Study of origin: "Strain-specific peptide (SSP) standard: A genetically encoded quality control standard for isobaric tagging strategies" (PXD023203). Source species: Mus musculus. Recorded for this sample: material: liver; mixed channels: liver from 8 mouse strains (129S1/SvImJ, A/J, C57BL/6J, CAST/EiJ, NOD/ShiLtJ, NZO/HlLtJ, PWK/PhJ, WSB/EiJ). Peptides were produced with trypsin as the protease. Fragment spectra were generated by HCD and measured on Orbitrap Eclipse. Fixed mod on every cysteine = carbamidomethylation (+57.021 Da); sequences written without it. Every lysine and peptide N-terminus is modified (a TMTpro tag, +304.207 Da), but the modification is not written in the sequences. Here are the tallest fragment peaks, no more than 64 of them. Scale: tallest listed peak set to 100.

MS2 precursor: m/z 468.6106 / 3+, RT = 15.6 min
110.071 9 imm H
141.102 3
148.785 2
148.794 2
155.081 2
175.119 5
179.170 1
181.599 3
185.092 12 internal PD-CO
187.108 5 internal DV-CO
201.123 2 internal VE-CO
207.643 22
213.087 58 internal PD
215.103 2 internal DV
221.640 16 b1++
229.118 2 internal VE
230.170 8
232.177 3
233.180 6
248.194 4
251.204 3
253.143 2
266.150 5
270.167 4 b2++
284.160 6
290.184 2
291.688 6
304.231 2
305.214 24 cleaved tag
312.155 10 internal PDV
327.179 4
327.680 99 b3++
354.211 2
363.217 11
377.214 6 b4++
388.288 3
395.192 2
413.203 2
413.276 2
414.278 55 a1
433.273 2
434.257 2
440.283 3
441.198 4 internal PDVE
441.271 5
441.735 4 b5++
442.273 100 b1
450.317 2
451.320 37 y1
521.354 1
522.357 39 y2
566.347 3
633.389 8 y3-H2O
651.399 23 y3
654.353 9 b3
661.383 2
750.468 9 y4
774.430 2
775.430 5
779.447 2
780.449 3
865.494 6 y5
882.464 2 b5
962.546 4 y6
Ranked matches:
1. HPDVEAK, very high, 99%
PTMs: only the fixed ones
Formula: C50[13C]14H104N12[15N]4O18
Mass error: +2.4 ppm
Residues whose order the peaks leave open: none